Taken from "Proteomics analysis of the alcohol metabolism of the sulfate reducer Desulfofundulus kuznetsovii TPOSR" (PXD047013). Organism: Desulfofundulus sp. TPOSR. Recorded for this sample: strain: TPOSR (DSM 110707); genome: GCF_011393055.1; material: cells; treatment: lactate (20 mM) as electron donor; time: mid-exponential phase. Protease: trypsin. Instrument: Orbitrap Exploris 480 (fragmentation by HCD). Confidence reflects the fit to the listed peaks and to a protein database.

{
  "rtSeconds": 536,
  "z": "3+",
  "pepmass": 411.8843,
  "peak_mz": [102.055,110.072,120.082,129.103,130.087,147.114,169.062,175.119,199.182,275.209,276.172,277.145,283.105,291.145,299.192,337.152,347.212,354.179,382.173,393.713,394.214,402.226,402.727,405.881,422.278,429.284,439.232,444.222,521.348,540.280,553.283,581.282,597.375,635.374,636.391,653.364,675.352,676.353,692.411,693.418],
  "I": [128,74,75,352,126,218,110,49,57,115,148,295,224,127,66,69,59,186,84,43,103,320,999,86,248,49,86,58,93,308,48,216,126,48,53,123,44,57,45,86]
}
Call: ARESHLTYTR [99%]
PTMs: none; Error: +4.0 ppm; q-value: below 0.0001; Order taken from the database: A1-S4, Y8-T9
Assignments:
540.280 → y4
581.282 → b5
102.055 → imm(E)
291.145 → b5(2+)
653.364 → y5
405.881 → precursor-H2O(3+)
439.232 → y3
110.072 → imm(H)
444.222 → b4
676.353 → b6-H2O
175.119 → y1
553.283 → a5